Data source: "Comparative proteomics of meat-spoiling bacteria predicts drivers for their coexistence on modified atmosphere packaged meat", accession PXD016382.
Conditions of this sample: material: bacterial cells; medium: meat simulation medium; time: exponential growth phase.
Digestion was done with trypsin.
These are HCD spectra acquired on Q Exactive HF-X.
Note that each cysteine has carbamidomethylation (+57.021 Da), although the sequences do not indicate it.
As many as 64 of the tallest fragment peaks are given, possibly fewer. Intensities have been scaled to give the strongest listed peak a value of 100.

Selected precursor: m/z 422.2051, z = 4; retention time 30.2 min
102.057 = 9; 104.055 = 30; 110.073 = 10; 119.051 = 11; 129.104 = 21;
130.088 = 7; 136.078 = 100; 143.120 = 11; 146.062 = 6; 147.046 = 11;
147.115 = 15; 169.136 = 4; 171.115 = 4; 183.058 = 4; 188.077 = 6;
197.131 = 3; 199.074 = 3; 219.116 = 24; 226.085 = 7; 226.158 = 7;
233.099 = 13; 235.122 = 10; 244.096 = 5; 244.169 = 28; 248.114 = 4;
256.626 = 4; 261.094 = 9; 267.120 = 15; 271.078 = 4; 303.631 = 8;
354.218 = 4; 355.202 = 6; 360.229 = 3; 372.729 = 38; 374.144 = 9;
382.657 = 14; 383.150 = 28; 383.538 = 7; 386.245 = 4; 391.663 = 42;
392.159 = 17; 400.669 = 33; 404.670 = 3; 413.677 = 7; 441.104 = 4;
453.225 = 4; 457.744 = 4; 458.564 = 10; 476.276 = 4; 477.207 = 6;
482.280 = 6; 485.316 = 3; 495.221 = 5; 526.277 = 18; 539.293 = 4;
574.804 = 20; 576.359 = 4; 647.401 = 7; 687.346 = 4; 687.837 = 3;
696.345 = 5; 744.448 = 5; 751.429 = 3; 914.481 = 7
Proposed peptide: YMENPHYEHIQPK
Certainty: secure, 99%
PTMs: none | Elemental formula: C76H108N20O22S | Share of listed intensity explained: 44% | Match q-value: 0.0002 | Precursor neutral mass: 1684.791 Da | Stretches of unproven order: Y1-M2, E3-N4, Y7-H9, I10-Q11
Interpreted peaks:
102.057 = 9 <imm(E)>; 104.055 = 30 <imm(M)>; 110.073 = 10 <imm(H)>; 119.051 = 11 <n/a>; 129.104 = 21 <y1-H2O>;
130.088 = 7 <y1-NH3>; 136.078 = 100 <imm(Y)>; 143.120 = 11 <n/a>; 146.062 = 6 <n/a>; 147.046 = 11 <n/a>;
147.115 = 15 <y1>; 169.136 = 4 <n/a>; 171.115 = 4 <n/a>; 183.058 = 4 <n/a>; 188.077 = 6 <n/a>;
197.131 = 3 <n/a>; 199.074 = 3 <n/a>; 219.116 = 24 <n/a>; 226.085 = 7 <n/a>; 226.158 = 7 <y2-H2O>;
233.099 = 13 <n/a>; 235.122 = 10 <n/a>; 244.096 = 5 <n/a>; 244.169 = 28 <y2>; 248.114 = 4 <n/a>;
256.626 = 4 <n/a>; 261.094 = 9 <n/a>; 267.120 = 15 <a2>; 271.078 = 4 <n/a>; 303.631 = 8 <n/a>;
354.218 = 4 <y3-H2O>; 355.202 = 6 <y3-NH3>; 360.229 = 3 <n/a>; 372.729 = 38 <n/a>; 374.144 = 9 <n/a>;
382.657 = 14 <n/a>; 383.150 = 28 <n/a>; 383.538 = 7 <y9+++>; 386.245 = 4 <n/a>; 391.663 = 42 <n/a>;
392.159 = 17 <n/a>; 400.669 = 33 <n/a>; 404.670 = 3 <n/a>; 413.677 = 7 <n/a>; 441.104 = 4 <n/a>;
453.225 = 4 <n/a>; 457.744 = 4 <y7++>; 458.564 = 10 <n/a>; 476.276 = 4 <n/a>; 477.207 = 6 <n/a>;
482.280 = 6 <n/a>; 485.316 = 3 <y4>; 495.221 = 5 <n/a>; 526.277 = 18 <y8++>; 539.293 = 4 <n/a>;
574.804 = 20 <y9++>; 576.359 = 4 <n/a>; 647.401 = 7 <n/a>; 687.346 = 4 <y11-H2O++>; 687.837 = 3 <y11-NH3++>;
696.345 = 5 <y11++>; 744.448 = 5 <n/a>; 751.429 = 3 <n/a>; 914.481 = 7 <y7>